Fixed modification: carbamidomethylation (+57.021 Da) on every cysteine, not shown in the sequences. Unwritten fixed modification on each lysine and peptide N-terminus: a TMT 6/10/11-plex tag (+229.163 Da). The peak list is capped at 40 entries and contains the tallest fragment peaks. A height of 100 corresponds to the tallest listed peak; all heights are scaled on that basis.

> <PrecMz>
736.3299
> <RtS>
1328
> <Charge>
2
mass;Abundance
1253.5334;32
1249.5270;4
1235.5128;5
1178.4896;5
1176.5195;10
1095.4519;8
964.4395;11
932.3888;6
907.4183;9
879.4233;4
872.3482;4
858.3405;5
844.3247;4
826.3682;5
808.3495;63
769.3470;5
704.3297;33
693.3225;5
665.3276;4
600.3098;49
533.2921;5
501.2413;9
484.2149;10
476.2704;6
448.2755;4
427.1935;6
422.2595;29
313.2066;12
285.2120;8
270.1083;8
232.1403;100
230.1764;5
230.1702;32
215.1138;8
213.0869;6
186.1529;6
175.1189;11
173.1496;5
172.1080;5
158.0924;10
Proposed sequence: M[Oxidation]YGCDVGPDGR - 99%
Monoisotopic mass: 1470.6434 Da
Share of listed intensity explained: 74%
Backbone bonds with an ion: 6 of 10
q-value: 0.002
Organism: Homo sapiens
Observed mass: 1470.645 Da
Cleavage: one end was not made by the enzyme
Order not fixed by the main ion series: G3-D5, G7-D9
Fragment ions:
232.1403	y2
808.3495	b5-CH4SO
600.3098	y6
704.3297	parent-CH4SO(2+)
230.1702	cleaved tag
964.4395	b7-CH4SO
175.1189	y1
484.2149	y5-NH3
158.0924	y1-NH3
1176.5195	b9-CH4SO
907.4183	b6-CH4SO
501.2413	y5
1095.4519	y10
270.1083	internal GPD
215.1138	y2-NH3
427.1935	y4-NH3
476.2704	b2-CH4SO
932.3888	y9
213.0869	internal PD
533.2921	b3-CH4SO
858.3405	y8-NH3
693.3225	b4-CH4SO
872.3482	b5

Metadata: The sample under study is from Homo sapiens. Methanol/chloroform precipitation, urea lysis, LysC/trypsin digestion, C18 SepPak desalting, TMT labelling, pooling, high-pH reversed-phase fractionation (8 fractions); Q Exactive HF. Sample details: run type: fraction series; material: cells; fraction: 2. The protein sample was treated with trypsin for digestion. The instrument in this experiment was Q Exactive HF; ions were fragmented by HCD.